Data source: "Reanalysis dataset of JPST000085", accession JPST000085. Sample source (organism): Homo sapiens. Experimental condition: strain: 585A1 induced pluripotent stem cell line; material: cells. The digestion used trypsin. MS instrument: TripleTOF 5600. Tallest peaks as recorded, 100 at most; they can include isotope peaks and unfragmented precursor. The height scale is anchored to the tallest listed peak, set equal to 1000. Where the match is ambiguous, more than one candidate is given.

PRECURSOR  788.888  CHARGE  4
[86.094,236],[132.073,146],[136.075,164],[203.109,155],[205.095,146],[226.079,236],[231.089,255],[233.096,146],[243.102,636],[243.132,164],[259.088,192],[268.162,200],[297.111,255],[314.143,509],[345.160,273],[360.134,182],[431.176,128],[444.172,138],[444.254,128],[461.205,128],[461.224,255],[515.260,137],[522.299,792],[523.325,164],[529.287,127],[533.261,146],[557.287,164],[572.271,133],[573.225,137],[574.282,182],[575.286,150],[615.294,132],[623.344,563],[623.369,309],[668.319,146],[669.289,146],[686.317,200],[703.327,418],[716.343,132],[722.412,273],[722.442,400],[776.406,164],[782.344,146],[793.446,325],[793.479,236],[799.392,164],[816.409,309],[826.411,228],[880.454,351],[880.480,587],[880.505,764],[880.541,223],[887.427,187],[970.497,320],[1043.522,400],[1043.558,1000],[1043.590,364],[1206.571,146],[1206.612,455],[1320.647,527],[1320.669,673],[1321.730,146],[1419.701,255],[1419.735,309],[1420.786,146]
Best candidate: NQAFLELATEEAAITMVNYYSAVTPHLR (good)
Modified residues: none
Chemical formula: C141H218N36O44S
Calculated mass: 3151.5648 Da
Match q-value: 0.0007
From protein: Polypyrimidine tract-binding protein 2 (PTBP2, Q9UKA9)
What each peak is:
- 86.094: imm. L/I
- 136.075: imm. Y
- 226.079: b2-NH3
- 314.143: b3
- 345.160: internal-MVN
- 431.176: internal-ATEE
- 461.205: b4
- 623.369: y5
- 686.317: b6-NH3
- 703.327: b6
- 722.442: y6
- 793.479: y7
- 799.392: b7-NH3
- 816.409: b7
- 826.411: y14++
- 880.505: y8
- 970.497: b9-H2O
- 1043.558: y9
- 1206.612: y10
- 1320.669: y11
- 1419.735: y12